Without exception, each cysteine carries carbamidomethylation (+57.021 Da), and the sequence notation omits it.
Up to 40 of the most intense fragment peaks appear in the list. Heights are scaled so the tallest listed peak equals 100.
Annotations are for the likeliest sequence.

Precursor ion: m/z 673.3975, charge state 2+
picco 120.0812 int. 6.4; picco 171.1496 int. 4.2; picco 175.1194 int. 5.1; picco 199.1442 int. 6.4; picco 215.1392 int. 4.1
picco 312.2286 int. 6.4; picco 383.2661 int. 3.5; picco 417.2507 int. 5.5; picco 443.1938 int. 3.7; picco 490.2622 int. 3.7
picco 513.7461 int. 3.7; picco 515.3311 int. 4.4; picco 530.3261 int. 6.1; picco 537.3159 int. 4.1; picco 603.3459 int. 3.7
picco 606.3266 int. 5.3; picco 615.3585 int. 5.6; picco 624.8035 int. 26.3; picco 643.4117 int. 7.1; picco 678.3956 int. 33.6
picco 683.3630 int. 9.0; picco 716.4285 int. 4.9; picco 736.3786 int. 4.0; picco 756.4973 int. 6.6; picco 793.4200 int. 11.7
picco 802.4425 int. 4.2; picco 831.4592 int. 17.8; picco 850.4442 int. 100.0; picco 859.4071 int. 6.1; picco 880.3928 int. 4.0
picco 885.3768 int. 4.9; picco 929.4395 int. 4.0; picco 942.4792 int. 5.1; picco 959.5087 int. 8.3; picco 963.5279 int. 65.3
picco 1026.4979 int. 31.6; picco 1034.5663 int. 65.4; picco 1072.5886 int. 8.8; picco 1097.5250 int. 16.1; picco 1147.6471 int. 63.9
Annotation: 175.1194 y1 +R; 515.3311 y4 +LQV; 678.3956 y5 +Y; 793.4200 y6 +D; 850.4442 y7 +G; 963.5279 y8 +L; 1034.5663 y9 +A; 1147.6471 y10 +L; 199.1442 b2 +VV; 312.2286 b3 +L; 383.2661 b4 +A; 831.4592 b8; 171.1496 a2
Possible sequences:
1) VVLALGDYLQVR | 99%
Mods: none; Molecular formula: C62H104N16O17; Precursor mass error: +2.9 ppm; Explained intensity: 66%; Cleavages seen: 8 of 11; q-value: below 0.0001; From protein: RNA helicase (BN1205_001330, A0A0F7VFL4); Species: Toxoplasma gondii; Observed mass: 1344.780 Da

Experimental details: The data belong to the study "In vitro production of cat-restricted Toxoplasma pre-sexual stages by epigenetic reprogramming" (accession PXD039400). Species in the dataset: Homo sapiens and Toxoplasma gondii RH. Sample conditions: strain: RH AP2XII-1 mAID / AP2XI-2 mAID; material: infected human foreskin fibroblast cells; genotype: AP2XII-1 and AP2XI-2 conditional double knockdown (auxin-inducible degron); treatment: indole-3-acetic acid (AP2 depletion); time: 48 h; medium: DMEM with 10% fetal bovine serum. Enzymatic digestion was performed using trypsin. Note that the instrument was Q Exactive HF.